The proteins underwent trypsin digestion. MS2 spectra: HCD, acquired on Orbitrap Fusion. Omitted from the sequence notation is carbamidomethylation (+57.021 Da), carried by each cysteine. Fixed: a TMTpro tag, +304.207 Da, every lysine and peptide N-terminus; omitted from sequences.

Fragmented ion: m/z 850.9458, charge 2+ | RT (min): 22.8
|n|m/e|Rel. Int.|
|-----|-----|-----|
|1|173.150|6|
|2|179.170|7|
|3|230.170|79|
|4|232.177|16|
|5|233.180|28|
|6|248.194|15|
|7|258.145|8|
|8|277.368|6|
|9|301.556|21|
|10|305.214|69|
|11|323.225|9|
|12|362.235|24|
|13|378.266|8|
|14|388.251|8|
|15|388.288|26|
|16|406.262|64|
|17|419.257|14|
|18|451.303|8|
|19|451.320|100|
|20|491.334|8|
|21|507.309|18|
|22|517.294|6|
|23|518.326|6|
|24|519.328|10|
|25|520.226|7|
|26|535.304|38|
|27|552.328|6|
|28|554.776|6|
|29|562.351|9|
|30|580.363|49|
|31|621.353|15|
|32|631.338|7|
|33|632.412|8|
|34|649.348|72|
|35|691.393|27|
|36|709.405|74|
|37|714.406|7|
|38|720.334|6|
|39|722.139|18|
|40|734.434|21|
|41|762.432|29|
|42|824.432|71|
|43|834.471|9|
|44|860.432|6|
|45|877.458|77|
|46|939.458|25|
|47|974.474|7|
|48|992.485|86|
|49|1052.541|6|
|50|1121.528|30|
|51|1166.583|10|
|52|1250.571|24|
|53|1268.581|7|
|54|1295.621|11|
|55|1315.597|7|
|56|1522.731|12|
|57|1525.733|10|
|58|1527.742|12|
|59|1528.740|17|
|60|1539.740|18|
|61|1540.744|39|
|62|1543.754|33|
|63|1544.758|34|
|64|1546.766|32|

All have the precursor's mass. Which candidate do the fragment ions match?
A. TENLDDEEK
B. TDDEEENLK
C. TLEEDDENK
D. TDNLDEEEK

Select A (TENLDDEEK). The b and y ions that match come to 16 for A, 4 for B, 4 for C and 8 for D.

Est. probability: 99%
Peak annotations: {"cleaved tag": 305.214, "a1": 378.266, "b1": 406.262, "y1": 451.320, "a2": 507.309, "b2-H2O": 517.294, "b2": 535.304, "y2-H2O": 562.351, "y2": 580.363, "a3": 621.353, "b3-H2O": 631.338, "b3": 649.348, "y3-H2O": 691.393, "y3": 709.405, "a4": 734.434, "b4": 762.432, "y4": 824.432, "b5-NH3": 860.432, "b5": 877.458, "y5": 939.458, "b6-H2O": 974.474, "b6": 992.485, "y6": 1052.541, "b7": 1121.528, "y7": 1166.583, "b8": 1250.571, "y8": 1295.621}